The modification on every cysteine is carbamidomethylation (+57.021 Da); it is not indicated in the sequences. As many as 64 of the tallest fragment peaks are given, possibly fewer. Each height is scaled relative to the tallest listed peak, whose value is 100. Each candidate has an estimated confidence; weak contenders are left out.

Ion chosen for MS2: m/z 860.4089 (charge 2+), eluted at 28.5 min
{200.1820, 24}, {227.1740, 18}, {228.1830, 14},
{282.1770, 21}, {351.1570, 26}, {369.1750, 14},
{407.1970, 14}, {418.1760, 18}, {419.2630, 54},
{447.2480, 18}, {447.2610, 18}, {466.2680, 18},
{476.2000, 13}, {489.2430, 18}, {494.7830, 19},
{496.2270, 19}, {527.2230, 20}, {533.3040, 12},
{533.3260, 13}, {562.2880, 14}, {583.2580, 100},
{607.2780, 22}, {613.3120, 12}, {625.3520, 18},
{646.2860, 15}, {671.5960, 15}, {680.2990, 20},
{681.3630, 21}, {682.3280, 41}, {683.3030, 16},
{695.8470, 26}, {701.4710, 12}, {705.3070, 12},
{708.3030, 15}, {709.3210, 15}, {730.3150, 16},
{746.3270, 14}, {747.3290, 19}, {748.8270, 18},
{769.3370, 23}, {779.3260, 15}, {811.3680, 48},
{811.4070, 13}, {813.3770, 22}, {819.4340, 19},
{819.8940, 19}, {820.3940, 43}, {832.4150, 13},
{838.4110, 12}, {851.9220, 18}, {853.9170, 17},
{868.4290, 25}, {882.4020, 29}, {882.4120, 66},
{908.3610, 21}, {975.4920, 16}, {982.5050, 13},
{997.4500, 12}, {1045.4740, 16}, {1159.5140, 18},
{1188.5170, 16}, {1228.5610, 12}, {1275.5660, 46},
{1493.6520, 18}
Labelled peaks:
m/z 496.2270: y4
m/z 583.2580: y5
m/z 682.3280: y6
m/z 811.3680: y7
m/z 882.4020: y8
m/z 1045.4740: y9
m/z 1159.5140: y10
m/z 1493.6520: y13
m/z 747.3290: y13 2+
m/z 227.1740: b2
m/z 447.2610: b4
m/z 838.4110: b7
m/z 820.3940: b7-H2O
m/z 419.2630: a4
Peptide: LLGYNNYAEVSMAM[Oxidation]K (0.70) or LLGYNNYAEVSM[Oxidation]AMK (0.30)

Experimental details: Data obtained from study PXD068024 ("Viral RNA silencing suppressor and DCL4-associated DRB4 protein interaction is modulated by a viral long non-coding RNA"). Origin (species): Nicotiana benthamiana. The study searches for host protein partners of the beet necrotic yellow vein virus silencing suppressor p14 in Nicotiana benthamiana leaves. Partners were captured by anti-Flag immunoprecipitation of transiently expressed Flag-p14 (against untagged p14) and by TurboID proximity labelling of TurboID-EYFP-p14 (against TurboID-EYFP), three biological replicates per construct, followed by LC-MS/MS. Sample details: material: leaf; treatment: TurboID-EYFP-p14 (bait); extract: streptavidin enrichment of biotinylated proteins; dose: 200 µM biotin; time: 40 h post-infiltration plus 6 h biotin; method: timsTOF Pro 2, DDA. The enzyme used for digestion was trypsin.